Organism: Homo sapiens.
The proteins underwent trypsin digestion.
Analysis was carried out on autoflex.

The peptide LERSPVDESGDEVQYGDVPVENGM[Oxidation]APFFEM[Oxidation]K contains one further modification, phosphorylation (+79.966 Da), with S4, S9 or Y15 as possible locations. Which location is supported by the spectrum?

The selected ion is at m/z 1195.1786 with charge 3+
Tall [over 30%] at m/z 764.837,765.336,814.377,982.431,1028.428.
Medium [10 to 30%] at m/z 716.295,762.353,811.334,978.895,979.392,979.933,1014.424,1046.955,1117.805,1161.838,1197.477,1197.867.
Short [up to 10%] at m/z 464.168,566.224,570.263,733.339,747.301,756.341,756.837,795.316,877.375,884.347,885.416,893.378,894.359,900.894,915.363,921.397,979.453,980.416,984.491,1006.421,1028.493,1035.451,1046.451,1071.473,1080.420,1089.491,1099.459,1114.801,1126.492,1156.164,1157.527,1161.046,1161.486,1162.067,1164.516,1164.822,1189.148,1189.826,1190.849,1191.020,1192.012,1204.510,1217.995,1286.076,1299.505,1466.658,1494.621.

The modification is assigned to S4: LERS[Phospho]PVDESGDEVQYGDVPVENGM[Oxidation]APFFEM[Oxidation]K. Ion(s) b4 at 566.224, b7 at 877.375 and b8 at 1006.421: match for S4, no match for S9. Compatible with b4 at 566.224, b14^2+ at 811.334 and b7 at 877.375: S4. Not compatible: Y15.

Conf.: 98%
Ion assignments: 570.26 [y4] | 814.38 [y6] | 885.42 [y7] | 1089.49 [y9] | 764.84 [y13^2+] | 566.22 [b4] | 762.35 [b6] | 877.38 [b7] | 1006.42 [b8] | 747.30 [b13^2+] | 811.33 [b14^2+] | 921.40 [b16^2+] | 978.90 [b17^2+] | 1028.43 [b18^2+] | 1126.49 [b20^2+] | 1191.02 [b21^2+] | 1014.42 [y8-H2O] | 1071.47 [y9-H2O] | 756.34 [y13-NH3^2+] | 884.35 [b15-NH3^2+] | 979.45 [b18-H3PO4^2+] | 756.84 [y13-NH3^2+ isotope] | 979.39 [b17^2+ isotope]